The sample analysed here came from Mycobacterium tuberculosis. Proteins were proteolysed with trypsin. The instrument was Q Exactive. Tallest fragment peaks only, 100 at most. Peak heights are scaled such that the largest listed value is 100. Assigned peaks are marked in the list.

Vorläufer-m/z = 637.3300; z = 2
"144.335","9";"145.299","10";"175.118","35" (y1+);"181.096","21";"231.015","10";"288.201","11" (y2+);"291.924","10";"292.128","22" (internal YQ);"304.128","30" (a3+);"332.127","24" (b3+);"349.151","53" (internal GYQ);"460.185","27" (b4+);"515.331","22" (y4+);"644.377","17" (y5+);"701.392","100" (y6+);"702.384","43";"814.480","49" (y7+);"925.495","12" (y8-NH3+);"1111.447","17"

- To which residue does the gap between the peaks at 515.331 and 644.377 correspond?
  The distance between the peaks is 129.046, which fits the residue mass of glutamate (E), 129.043.

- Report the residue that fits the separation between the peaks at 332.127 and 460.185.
  The gap is 128.058, which matches glutamine (Q), residue mass 128.059.

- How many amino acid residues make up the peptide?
  Residue count: 11.

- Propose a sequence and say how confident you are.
  - (pyro)-QGYQLGEQVLR (confidence 99%)

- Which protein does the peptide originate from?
  Protein GrpE (grpE, P9WMT5), residues 170 to 180.

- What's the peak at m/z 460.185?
  The annotation at m/z 460.185 is b4+, which stands for the first 4 residues (QGYQ), charge 1+.

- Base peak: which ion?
  Identity of m/z 701.392: y6+ - the last 6 residues (GEQVLR), charge 1+.

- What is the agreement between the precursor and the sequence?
  Theoretical m/z 637.3304; mass error -0.6 ppm.